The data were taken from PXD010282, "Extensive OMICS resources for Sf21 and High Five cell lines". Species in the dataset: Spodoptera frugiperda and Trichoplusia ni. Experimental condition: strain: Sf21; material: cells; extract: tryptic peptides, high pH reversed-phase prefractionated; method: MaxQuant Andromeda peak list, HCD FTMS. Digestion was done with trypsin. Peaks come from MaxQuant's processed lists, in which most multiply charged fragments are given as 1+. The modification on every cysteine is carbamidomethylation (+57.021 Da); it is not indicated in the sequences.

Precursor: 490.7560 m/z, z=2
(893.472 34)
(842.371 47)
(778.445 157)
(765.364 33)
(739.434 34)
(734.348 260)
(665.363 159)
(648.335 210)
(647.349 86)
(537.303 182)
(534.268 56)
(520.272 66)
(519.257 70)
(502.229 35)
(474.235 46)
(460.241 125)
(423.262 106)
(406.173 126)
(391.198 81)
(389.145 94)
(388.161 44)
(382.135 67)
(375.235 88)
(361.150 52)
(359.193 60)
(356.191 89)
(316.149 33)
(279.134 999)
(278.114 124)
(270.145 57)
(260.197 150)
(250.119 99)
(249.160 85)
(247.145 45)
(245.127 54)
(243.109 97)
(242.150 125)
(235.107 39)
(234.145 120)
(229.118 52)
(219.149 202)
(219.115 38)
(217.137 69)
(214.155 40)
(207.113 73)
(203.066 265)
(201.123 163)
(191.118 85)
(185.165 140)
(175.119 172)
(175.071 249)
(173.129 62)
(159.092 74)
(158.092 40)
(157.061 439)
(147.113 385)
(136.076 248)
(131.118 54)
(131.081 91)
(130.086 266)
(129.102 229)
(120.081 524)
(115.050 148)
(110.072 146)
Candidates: {"SDLQNYIK": "99%"}
Precursor mass error: -0.0 ppm
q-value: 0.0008
Source protein: Mitochondrial-processing peptidase subunit beta (LOC118271558, A0A2H1VE55)
Organism: Spodoptera frugiperda
Measured neutral mass: 979.497 Da
Residues the ladder does not order: none
Ions assigned:
(893.472 34) "y7"
(842.371 47) "none"
(778.445 157) "y6"
(765.364 33) "none"
(739.434 34) "none"
(734.348 260) "none"
(665.363 159) "y5"
(648.335 210) "y5-17"
(647.349 86) "none"
(537.303 182) "y4"
(534.268 56) "none"
(520.272 66) "y4-17"
(519.257 70) "int. LQNY"
(502.229 35) "none"
(474.235 46) "none"
(460.241 125) "none"
(423.262 106) "y3"
(406.173 126) "int. QNY"
(391.198 81) "int. NYI"
(389.145 94) "none"
(388.161 44) "none"
(382.135 67) "none"
(375.235 88) "none"
(361.150 52) "none"
(359.193 60) "none"
(356.191 89) "int. LQN"
(316.149 33) "b3"
(279.134 999) "none"
(278.114 124) "none"
(270.145 57) "none"
(260.197 150) "y2"
(250.119 99) "none"
(249.160 85) "none"
(247.145 45) "none"
(245.127 54) "none"
(243.109 97) "none"
(242.150 125) "none"
(235.107 39) "none"
(234.145 120) "none"
(229.118 52) "none"
(219.149 202) "none"
(219.115 38) "none"
(217.137 69) "none"
(214.155 40) "none"
(207.113 73) "none"
(203.066 265) "b2"
(201.123 163) "none"
(191.118 85) "none"
(185.165 140) "none"
(175.119 172) "none"
(175.071 249) "a2"
(173.129 62) "none"
(159.092 74) "none"
(158.092 40) "none"
(157.061 439) "none"
(147.113 385) "y1"
(136.076 248) "imm Y"
(131.118 54) "none"
(131.081 91) "none"
(130.086 266) "y1-17"
(129.102 229) "y1-18"
(120.081 524) "none"
(115.050 148) "none"
(110.072 146) "none"